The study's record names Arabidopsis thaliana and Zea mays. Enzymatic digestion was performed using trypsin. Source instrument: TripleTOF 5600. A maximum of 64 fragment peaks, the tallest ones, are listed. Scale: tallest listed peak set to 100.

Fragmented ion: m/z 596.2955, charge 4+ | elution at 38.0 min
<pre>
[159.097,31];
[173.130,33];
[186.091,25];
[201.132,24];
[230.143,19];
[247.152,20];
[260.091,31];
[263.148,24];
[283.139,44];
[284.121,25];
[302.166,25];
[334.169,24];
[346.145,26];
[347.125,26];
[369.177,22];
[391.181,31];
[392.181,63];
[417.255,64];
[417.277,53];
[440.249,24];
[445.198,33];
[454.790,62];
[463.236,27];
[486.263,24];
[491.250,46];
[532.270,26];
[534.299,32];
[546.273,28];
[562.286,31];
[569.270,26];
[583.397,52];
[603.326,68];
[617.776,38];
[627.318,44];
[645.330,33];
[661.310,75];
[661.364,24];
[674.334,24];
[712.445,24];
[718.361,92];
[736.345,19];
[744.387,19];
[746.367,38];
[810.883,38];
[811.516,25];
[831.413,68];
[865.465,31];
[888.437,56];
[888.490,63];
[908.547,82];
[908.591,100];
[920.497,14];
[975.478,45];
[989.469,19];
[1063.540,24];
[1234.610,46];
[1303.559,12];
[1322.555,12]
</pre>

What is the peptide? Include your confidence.
EAYVVTVEGLSGDSSGLDADGGKR
Certainty: very high, 99%
Next best: n/a

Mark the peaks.
260.091 [internal SGD], 302.166 [y6 2+], 346.145 [b3-H2O], 347.125 [internal SGDS], 417.255 [y4], 445.198 [b4-H2O], 463.236 [b4], 532.270 [y5], 534.299 [a5], 546.273 [y22 4+], 562.286 [b5], 603.326 [y6], 617.776 [y13 2+], 645.330 [b6-H2O], 661.310 [y14 2+], 718.361 [y7], 744.387 [b7-H2O], 746.367 [y16 2+], 810.883 [y17 2+], 831.413 [y8], 888.437 [y9], 975.478 [y10], 1234.610 [y13], 1303.559 [y14-H2O]